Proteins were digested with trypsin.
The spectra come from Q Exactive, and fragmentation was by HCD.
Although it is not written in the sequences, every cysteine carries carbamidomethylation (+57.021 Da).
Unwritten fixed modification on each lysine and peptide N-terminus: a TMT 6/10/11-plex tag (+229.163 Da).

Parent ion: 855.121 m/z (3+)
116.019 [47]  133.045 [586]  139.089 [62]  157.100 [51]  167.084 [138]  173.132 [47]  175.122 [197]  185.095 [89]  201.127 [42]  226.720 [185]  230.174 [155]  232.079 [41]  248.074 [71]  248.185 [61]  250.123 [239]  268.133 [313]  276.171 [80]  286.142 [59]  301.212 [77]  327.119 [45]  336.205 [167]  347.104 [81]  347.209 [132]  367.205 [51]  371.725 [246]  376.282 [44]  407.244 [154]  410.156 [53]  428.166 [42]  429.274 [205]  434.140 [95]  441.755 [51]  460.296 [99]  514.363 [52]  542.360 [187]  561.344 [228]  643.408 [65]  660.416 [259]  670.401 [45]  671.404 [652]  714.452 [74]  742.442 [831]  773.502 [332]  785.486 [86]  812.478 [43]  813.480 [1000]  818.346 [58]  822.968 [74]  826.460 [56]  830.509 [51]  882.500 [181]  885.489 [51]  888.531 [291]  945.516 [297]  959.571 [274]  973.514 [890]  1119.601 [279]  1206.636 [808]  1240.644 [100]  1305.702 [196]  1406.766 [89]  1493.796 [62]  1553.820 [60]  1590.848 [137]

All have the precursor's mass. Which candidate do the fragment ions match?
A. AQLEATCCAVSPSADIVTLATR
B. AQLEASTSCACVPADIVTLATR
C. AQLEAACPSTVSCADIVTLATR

Choice C (AQLEAACPSTVSCADIVTLATR).

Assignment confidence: 99%
Labelled peaks: 175.122 y1, 276.171 y2, 347.209 y3, 460.296 y4, 561.344 y5, 660.416 y6, 773.502 y7, 888.531 y8, 959.571 y9, 1119.601 y10, 1206.636 y11, 1305.702 y12, 1406.766 y13, 1493.796 y14, 1590.848 y15, 301.212 b1, 429.274 b2, 542.360 b3, 671.404 b4, 742.442 b5, 813.480 b6, 973.514 b7, 1240.644 b10-H2O, 514.363 a3, 643.408 a4, 714.452 a5, 785.486 a6, 945.516 a7, 157.100 internal PS-CO, 167.084 internal PS-H2O, 173.132 internal TV-CO, 185.095 internal PS, 201.127 internal TV, 232.079 internal AC, 248.074 internal SC, 268.133 internal PST-H2O, 286.142 internal PST, 347.104 internal CAD, 434.140 internal SCAD, 133.045 immonium C(cam), 230.174 intact tag